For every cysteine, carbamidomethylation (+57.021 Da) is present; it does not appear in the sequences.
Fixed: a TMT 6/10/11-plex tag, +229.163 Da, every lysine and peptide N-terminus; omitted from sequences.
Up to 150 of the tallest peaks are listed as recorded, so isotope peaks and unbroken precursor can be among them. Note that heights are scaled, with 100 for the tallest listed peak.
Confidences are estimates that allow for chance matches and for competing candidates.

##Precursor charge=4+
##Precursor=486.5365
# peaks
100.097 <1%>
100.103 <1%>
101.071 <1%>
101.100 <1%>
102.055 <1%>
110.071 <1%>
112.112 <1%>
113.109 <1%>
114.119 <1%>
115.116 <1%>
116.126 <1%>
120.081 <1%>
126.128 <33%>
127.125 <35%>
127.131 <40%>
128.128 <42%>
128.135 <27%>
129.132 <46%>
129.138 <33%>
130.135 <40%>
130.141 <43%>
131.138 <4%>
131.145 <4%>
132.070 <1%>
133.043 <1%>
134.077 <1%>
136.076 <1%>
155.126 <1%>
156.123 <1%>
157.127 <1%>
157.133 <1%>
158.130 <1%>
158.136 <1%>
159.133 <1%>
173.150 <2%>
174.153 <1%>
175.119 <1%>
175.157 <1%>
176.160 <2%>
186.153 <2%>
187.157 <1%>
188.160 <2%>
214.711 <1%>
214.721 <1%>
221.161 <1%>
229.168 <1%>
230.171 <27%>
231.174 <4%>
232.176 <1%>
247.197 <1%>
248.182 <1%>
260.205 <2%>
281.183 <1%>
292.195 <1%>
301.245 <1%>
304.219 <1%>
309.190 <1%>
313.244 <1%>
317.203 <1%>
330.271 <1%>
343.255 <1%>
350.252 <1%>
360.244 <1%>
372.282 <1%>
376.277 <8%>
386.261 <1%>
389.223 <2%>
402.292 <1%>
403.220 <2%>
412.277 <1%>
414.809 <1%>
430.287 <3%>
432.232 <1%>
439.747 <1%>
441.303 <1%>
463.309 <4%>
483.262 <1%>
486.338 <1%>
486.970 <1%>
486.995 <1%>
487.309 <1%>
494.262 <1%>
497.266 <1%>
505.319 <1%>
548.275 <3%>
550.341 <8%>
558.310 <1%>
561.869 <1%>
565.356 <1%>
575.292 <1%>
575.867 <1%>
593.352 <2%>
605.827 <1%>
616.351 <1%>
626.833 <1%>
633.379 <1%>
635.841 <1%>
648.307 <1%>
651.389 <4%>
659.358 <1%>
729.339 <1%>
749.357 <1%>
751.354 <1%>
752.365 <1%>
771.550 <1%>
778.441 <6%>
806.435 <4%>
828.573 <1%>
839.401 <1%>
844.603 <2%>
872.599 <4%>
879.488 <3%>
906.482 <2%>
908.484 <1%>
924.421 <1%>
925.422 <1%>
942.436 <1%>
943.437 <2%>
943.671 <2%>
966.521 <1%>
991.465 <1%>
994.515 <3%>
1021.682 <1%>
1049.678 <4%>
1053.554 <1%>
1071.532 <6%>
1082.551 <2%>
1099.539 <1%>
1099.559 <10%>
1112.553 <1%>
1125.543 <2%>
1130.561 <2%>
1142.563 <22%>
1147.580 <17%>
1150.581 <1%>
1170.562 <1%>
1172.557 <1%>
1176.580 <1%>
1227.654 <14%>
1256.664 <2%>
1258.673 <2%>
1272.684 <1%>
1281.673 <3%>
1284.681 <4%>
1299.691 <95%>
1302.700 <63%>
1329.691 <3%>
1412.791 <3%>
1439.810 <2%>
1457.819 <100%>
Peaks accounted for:
| m/z | ion |
|---|---|
| 101.071 | imm Q |
| 102.055 | imm E |
| 126.128 | reporter |
| 127.125 | reporter |
| 127.131 | reporter |
| 128.128 | reporter |
| 128.135 | reporter |
| 129.132 | reporter |
| 129.138 | reporter |
| 130.135 | reporter |
| 130.141 | reporter |
| 131.138 | reporter |
| 131.145 | reporter |
| 133.043 | imm C(cam) |
| 136.076 | imm Y |
| 230.171 | intact tag |
| 231.174 | intact tag isotope |
| 232.176 | intact tag 2nd isotope |
| 343.255 | b1 |
| 376.277 | y1 |
| 402.292 | a2 |
| 412.277 | b2-H2O |
| 430.287 | b2 |
| 487.309 | y2-H2O |
| 505.319 | y2 |
| 565.356 | a3 |
| 575.867 | b6 2+ |
| 593.352 | b3 |
| 616.351 | y3-NH3 |
| 633.379 | y3 |
| 1021.682 | a5 |
| 1049.678 | b5 |
First choice: LSYVKTCQEK
P(correct): 0.90
Formula: C78[13C]12H150N17[15N]3O24S
Bond coverage: 8 of 9
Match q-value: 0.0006
Taxon: Homo sapiens
Residues the ladder does not order: V4-K5

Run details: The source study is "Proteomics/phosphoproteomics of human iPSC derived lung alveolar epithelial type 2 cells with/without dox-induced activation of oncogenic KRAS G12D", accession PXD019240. The sample material stems from Homo sapiens. The sample: strain: iPSC line with NKX2-1 GFP and SFTPC tdTomato reporters; material: iPSC-derived alveolar epithelial type 2 cells; genotype: doxycycline-inducible KRAS G12D in AAVS1; extract: whole proteome; tmt mix: doxycycline vs vehicle. The enzyme used for digestion was trypsin. Run on Q Exactive HF-X. The peak lists were processed by MaxQuant, which moves fragments of known charge to their 1+ m/z.